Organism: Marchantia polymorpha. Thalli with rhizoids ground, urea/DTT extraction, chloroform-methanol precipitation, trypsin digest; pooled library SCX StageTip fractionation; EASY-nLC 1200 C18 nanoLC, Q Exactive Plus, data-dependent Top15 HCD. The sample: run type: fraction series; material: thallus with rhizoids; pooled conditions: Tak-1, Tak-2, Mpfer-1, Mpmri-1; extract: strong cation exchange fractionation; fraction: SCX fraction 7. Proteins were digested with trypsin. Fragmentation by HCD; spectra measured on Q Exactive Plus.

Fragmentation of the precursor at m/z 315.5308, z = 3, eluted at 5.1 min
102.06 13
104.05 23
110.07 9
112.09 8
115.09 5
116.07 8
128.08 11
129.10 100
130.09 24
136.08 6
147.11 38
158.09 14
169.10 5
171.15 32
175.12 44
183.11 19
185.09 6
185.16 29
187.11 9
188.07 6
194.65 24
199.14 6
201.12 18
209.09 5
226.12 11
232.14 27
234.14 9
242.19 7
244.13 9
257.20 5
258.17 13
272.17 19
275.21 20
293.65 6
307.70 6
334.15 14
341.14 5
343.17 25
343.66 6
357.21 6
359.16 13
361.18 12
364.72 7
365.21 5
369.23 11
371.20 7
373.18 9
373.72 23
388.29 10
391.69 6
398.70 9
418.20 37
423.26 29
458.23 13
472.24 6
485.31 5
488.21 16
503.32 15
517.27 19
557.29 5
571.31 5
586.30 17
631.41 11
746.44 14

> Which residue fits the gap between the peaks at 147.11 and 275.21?
A residue mass of 128.09, that of lysine (K), matches the observed gap of 128.10.

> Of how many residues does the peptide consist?
8 residues in total.

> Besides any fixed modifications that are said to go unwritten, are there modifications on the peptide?
No, none to report.

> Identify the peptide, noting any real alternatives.
VVDKDIKK 99%

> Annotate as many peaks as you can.
147.11 -> y_1+, 275.21 -> y_2+, 388.29 -> y_3+, 194.65 -> y_3++, 503.32 -> y_4+, 631.41 -> y_5+, 746.44 -> y_6+, 373.72 -> y_6++, 423.26 -> y_7++, 199.14 -> b_2+, 557.29 -> b_5+, 129.10 -> y_1-H2O+, 130.09 -> y_1-NH3+, 257.20 -> y_2-H2O+, 485.31 -> y_4-H2O+, 307.70 -> y_5-NH3++, 364.72 -> y_6-H2O++, 365.21 -> y_6-NH3++, 171.15 -> a_2+, 357.21 -> int(KDI), 359.16 -> int(DKD), 458.23 -> int(VDKD), 472.24 -> int(DKDI)

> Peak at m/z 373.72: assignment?
Assignment for m/z 373.72: y_6++, i.e. the last 6 residues (DKDIKK), charge 2+.

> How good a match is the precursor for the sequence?
The calculated m/z equals 315.5307; accordingly, the error equals +0.4 ppm.

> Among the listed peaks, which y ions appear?
y1, y2, y3, y4, y5, y6 and y7.

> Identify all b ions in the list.
b2 and b5.